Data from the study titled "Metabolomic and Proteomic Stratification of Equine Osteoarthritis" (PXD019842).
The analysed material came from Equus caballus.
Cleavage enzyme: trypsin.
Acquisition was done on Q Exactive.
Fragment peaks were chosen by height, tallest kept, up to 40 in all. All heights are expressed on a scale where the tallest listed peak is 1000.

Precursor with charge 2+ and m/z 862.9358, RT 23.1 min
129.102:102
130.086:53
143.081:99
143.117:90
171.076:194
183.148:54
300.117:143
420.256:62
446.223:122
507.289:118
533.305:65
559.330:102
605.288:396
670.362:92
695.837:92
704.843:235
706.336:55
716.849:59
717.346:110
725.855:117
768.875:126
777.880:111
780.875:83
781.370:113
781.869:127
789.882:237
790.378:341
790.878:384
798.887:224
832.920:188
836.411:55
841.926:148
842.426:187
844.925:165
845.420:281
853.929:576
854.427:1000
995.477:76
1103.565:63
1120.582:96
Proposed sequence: VAPLSDEFREGARQK plus a sodium ion in place of a proton (+21.982 Da), site not determined (40%)
Precursor neutral mass: 1723.857 Da
Annotated peaks:
129.102	y1-H2O
130.086	y1-NH3
143.117	a2
559.330	y5
605.288	b6
670.362	y6-H2O
716.849	b13-H2O^2
717.346	b13-NH3^2
725.855	b13^2
768.875	y13-H2O^2
777.880	y13^2
780.875	b14-H2O^2
781.370	b14-NH3^2
781.869	b14-NH3^2+i
789.882	b14^2
790.378	b14^2+i
790.878	b14^2+2i
853.929	precursor-H2O^2
854.427	precursor-NH3^2
1103.565	y9-NH3
1120.582	y9